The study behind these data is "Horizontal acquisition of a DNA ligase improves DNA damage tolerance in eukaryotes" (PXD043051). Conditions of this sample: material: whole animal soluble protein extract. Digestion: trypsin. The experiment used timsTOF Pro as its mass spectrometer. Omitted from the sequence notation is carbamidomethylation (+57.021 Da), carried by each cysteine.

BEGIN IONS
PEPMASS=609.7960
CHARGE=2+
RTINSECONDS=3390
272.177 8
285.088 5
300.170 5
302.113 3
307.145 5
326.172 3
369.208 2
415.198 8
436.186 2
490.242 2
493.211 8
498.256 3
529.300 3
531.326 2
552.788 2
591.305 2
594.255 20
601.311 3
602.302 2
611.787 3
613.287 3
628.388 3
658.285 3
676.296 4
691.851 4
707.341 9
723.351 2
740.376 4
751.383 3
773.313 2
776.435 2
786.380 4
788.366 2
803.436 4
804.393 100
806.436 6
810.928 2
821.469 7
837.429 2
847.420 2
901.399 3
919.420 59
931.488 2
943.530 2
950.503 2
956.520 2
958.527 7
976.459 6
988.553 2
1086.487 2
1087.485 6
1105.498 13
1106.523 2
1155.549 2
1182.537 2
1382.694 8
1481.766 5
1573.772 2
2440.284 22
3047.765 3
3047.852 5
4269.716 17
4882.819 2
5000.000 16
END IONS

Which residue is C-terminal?
K = lysine.

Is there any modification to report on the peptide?
No, there is none to report.

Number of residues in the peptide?
Residues: 10.

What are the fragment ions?
307.145 = y2; 436.186 = y3; 493.211 = y4; 594.255 = y5; 707.341 = y6; 804.393 = y7; 919.420 = y8; 1105.498 = y9; 300.170 = b2; 415.198 = b3; 786.380 = y7-H2O; 1087.485 = y9-H2O; 272.177 = a2; 302.113 = internal WD; 326.172 = internal DPL; 498.256 = internal PLTGE; 658.285 = internal PLTGEC

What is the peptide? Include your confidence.
- IWDPLTGECK	99%